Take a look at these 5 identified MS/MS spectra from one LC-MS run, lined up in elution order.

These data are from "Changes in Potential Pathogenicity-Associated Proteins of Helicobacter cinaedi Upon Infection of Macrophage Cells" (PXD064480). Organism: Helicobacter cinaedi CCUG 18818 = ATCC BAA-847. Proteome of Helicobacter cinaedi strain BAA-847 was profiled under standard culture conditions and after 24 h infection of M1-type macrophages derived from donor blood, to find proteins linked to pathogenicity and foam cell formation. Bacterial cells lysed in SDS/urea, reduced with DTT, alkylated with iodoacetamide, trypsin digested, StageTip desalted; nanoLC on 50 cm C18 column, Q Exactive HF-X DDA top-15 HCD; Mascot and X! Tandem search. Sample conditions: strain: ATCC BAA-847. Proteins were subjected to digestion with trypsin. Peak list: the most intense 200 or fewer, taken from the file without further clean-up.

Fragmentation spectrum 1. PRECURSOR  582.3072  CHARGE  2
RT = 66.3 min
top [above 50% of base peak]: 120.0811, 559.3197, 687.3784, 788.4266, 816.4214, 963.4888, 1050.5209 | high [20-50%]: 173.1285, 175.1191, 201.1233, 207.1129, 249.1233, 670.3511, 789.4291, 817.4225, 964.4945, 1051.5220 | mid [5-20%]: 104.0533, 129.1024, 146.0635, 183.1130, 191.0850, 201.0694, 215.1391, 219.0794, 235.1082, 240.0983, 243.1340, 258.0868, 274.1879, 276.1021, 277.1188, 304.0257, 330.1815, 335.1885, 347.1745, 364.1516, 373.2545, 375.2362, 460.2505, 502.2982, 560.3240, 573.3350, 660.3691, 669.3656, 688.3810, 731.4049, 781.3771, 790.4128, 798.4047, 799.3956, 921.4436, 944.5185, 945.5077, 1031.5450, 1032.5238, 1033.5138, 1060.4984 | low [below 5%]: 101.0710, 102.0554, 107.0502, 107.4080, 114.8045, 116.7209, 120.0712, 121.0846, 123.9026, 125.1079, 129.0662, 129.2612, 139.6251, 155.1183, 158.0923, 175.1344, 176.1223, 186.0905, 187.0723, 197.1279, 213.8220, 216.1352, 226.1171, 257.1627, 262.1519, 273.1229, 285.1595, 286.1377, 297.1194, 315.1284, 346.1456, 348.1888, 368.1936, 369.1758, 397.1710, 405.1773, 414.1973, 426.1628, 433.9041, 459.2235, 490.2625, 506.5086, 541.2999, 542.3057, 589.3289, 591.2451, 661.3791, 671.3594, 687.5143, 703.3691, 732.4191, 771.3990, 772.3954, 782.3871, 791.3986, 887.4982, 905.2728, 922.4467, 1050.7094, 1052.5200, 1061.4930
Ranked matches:
#1 ISFEQGEVVR (almost certain, 99%)
Protein: Transcription termination/antitermination protein NusG (nusG, A0AAI8QHF4)
Location: 115-124
Species: Helicobacter cinaedi
Stretches of unproven order: none
Annotation:
101.07 imm. Q
102.06 imm. E
120.08 imm. F
121.08 imm. F 13C
158.09 y1-NH3
173.13 a2
175.12 y1
176.12 y1 13C
183.11 b2-H2O
187.07 int GE
201.12 b2
207.11 int SF-CO
235.11 int SF
249.12 int FE-CO
257.16 y2-NH3
274.19 y2
277.12 int FE
286.14 int GEV
297.12 int EQG-H2O
315.13 int EQG
330.18 b3-H2O
335.19 y6-H2O²⁺
348.19 b3
364.15 int SFE
373.25 y3
405.18 int FEQ
414.20 int QGEV
459.22 b4-H2O
502.30 y4
559.32 y5
560.32 y5 13C
669.37 y6-H2O
670.35 y6-NH3
671.36 y6-NH3 13C
687.38 y6
688.38 y6 13C
798.40 y7-H2O
799.40 y7-NH3
816.42 y7
817.42 y7 13C
963.49 y8
964.49 y8 13C
1050.52 y9
1051.52 y9 13C
1052.52 y9 13C2

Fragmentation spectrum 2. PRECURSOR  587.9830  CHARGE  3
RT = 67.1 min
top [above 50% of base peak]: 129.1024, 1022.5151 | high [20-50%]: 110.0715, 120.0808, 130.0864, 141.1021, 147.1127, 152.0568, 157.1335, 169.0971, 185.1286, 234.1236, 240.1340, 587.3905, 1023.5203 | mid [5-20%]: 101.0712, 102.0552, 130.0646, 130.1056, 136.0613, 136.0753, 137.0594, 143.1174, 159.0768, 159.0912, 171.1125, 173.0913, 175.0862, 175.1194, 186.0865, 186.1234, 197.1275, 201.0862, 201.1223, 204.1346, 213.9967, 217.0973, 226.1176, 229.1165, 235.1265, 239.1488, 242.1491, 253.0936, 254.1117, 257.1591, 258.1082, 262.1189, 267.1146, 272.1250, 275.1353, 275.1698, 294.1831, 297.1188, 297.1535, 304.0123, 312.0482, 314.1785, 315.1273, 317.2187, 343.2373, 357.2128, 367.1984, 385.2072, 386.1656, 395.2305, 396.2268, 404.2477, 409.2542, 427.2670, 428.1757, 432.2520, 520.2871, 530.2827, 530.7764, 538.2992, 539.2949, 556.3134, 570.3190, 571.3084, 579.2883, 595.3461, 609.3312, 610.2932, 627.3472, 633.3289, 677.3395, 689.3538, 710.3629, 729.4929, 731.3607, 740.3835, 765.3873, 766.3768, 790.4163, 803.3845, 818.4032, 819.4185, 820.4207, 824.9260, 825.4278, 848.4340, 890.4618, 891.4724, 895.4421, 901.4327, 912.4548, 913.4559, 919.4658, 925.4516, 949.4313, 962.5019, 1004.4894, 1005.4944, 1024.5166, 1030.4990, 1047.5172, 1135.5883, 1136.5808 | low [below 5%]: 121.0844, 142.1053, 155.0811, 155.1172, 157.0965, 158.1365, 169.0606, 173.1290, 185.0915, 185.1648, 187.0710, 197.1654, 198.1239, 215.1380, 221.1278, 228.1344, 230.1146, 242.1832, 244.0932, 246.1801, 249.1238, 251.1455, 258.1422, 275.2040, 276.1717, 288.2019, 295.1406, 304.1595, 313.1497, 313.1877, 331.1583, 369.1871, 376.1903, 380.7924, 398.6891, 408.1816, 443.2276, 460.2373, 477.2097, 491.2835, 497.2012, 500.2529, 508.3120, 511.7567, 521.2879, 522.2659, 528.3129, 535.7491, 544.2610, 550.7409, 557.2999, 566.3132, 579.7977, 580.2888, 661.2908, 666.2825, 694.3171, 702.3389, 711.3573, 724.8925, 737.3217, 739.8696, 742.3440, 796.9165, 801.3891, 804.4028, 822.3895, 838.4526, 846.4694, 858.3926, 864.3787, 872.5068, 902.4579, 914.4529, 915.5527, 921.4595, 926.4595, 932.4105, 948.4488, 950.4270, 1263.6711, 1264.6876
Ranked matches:
#1 IAEGQKLPSQDSITFK (almost certain, 99%)
Protein: Biotin carboxylase (accC, A0AAI8QHF9)
Location: 322-337
Species: Helicobacter cinaedi
Stretches of unproven order: G4-Q5, S9-Q10
Annotation:
101.07 imm. Q
102.06 imm. E
120.08 imm. F
121.08 imm. F 13C
129.10 y1-H2O
130.09 y1-NH3
130.11 y1-H2O 13C
147.11 y1
157.13 a2
158.14 a2 13C
185.13 b2
258.11 int AEG
276.17 y2-H2O
294.18 y2
295.14 int PSQ-H2O
297.12 int EGQ-H2O
313.15 int PSQ
314.18 b6²⁺
315.13 int EGQ
386.17 int AEGQ
395.23 y3
427.27 int GQKL
428.18 int PSQD
443.23 int EGQK
491.28 y4-NH3
508.31 y4
511.76 y9²⁺
595.35 y5
609.33 b6-H2O
627.35 b6
710.36 y6
724.89 y13²⁺
824.93 y15²⁺
825.43 y15²⁺ 13C
925.45 y8
926.46 y8 13C
1004.49 y9-H2O
1005.49 y9-H2O 13C
1022.52 y9
1023.52 y9 13C
1024.52 y9 13C2
1135.59 y10
1263.67 y11

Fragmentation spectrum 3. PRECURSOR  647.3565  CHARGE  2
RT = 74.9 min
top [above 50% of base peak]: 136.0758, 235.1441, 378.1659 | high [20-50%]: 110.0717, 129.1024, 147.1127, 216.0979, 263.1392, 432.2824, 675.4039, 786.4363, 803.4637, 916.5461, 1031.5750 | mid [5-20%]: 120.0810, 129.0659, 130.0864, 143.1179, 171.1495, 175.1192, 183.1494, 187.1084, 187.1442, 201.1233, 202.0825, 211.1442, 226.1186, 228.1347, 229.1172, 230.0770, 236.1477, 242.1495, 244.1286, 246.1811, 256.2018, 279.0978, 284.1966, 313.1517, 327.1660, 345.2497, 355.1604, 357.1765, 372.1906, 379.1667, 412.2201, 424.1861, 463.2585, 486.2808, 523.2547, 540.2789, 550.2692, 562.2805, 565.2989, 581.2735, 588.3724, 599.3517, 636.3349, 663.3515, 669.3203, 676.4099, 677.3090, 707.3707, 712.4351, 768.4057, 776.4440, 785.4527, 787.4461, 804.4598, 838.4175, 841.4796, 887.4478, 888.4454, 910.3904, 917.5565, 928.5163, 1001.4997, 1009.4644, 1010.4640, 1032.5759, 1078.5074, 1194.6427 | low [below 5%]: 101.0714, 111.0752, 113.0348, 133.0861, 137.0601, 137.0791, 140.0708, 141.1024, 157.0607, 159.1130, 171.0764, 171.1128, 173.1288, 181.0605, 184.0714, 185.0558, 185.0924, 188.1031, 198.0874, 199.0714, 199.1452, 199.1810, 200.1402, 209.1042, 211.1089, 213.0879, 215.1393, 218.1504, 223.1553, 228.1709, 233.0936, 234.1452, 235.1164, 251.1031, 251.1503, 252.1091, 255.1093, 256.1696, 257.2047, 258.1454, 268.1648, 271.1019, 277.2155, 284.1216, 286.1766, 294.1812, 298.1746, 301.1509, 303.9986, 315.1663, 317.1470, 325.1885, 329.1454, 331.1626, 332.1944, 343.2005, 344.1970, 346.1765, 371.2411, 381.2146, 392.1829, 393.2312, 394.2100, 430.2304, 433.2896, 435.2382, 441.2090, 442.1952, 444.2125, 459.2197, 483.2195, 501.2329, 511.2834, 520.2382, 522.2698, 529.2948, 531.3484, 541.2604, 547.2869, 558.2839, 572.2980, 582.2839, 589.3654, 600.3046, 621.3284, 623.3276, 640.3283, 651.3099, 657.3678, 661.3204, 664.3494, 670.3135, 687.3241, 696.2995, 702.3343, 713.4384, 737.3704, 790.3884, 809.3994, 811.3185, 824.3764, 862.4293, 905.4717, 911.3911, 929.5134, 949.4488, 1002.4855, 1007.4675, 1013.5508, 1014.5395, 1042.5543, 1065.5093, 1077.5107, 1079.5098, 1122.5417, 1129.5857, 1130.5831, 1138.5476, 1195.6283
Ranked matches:
#1 VYDIQSGVSVVK (almost certain, 99%)
Protein: Large ribosomal subunit protein uL1 (rplA, A0AAI8MNV4)
Location: 21-32
Species: Helicobacter cinaedi
Stretches of unproven order: none
Annotation:
101.07 imm. Q
129.10 y1-H2O
130.09 y1-NH3
136.08 imm. Y
137.08 imm. Y 13C
147.11 y1
159.11 int VS-CO
171.15 int VV-CO
187.11 int VS
188.10 int QS-CO
198.09 int QS-H2O
199.15 int VV
201.12 int DI-CO
216.10 int QS
226.12 int SGV-H2O
228.17 y2-H2O
229.12 int DI
235.14 a2
236.15 a2 13C
242.15 int IQ
244.13 int SGV
246.18 y2
251.10 int YD-CO
263.14 b2
279.10 int YD
286.18 y6-NH3²⁺
331.16 int SGVS
343.20 int GVSV
345.25 y3
357.18 int DIQ
372.19 int QSGV
378.17 b3
379.17 b3 13C
392.18 int YDI
393.23 y8-H2O²⁺
432.28 y4
433.29 y4 13C
444.21 int DIQS
520.24 int YDIQ
531.35 y5
588.37 y6
675.40 y7
676.41 y7 13C
785.45 y8-H2O
786.44 y8-NH3
787.45 y8-NH3 13C
803.46 y8
804.46 y8 13C
862.43 b8
916.55 y9
917.56 y9 13C
1014.54 y10-NH3
1031.58 y10
1032.58 y10 13C
1129.59 b11-H2O
1130.58 b11-H2O 13C
1194.64 y11

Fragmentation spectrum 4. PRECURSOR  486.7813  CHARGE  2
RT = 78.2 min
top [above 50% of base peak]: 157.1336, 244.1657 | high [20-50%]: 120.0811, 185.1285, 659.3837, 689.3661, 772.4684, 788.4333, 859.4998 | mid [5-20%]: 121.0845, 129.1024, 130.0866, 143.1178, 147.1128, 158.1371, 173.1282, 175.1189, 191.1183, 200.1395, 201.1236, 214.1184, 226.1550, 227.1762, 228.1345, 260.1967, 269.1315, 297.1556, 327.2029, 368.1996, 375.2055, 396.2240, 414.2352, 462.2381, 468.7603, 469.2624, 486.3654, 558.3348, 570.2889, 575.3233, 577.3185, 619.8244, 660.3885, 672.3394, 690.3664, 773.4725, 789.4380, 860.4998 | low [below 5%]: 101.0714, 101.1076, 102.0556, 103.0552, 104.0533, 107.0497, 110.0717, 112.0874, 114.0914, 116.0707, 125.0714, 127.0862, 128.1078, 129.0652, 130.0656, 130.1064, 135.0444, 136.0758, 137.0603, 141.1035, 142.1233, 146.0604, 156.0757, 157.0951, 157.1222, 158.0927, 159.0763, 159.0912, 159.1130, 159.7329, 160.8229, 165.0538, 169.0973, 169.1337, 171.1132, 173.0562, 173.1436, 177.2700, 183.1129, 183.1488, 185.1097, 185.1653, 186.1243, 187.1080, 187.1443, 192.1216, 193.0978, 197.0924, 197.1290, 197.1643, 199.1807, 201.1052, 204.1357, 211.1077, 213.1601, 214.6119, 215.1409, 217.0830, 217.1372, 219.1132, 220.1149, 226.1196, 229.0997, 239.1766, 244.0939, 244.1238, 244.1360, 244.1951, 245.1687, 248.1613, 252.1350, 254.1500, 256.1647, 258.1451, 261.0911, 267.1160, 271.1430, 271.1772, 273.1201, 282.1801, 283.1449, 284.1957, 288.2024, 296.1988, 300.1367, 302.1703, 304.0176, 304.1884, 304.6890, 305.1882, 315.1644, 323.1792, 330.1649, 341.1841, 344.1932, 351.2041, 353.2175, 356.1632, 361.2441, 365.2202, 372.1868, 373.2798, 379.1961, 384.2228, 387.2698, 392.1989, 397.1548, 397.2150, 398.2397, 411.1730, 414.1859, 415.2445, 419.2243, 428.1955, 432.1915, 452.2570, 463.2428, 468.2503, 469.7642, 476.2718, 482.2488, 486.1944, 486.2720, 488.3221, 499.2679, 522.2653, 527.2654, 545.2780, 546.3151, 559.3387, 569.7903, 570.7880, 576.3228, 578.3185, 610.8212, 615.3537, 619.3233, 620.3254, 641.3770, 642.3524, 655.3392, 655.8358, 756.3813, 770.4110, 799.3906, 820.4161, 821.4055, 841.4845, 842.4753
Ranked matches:
#1 AIVNISMPK (almost certain, 99%)
Protein: Flagellar M-ring protein (fliF, A0AAI8ML49)
Location: 155-163
Species: Helicobacter cinaedi
Stretches of unproven order: A1-I2
Annotation:
101.11 imm. K
104.05 imm. M
129.10 y1-H2O
130.09 y1-NH3
130.11 y1-H2O 13C
147.11 y1
157.13 a2
158.14 a2 13C
185.13 b2
226.16 y2-H2O
244.17 y2
245.17 y2 13C
284.20 b3
297.16 int NIS-H2O
315.16 int NIS
327.20 int IVN
375.21 y3
398.24 b4
414.24 int VNIS
462.24 y4
463.24 y4 13C
575.32 y5
576.32 y5 13C
672.34 y6-NH3
689.37 y6
690.37 y6 13C
788.43 y7
789.44 y7 13C

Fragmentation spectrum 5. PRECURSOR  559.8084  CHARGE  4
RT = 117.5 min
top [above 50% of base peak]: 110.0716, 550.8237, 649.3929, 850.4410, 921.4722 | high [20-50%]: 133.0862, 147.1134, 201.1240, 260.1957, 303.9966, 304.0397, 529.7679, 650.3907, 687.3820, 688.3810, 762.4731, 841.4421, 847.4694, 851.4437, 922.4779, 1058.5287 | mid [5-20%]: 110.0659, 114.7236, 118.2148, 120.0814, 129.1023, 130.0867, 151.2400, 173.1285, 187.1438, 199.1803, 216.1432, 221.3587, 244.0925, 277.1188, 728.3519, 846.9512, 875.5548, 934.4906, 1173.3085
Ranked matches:
#1 ISTIEHLLSAIHAYGIDNIR (highly likely, 90%)
Protein: UDP-3-O-acyl-N-acetylglucosamine deacetylase (lpxC, A0AAI8QG40)
Location: 70-89
Species: Helicobacter cinaedi
Stretches of unproven order: I1-S2, T3-E5, H6-I11, G15-R20
Annotation:
110.07 imm. H
173.13 a2
201.12 b2
529.77 y9²⁺
687.38 y6
688.38 y6 13C
846.95 y15²⁺
850.44 y7
851.44 y7 13C
921.47 y8
922.48 y8 13C
1058.53 y9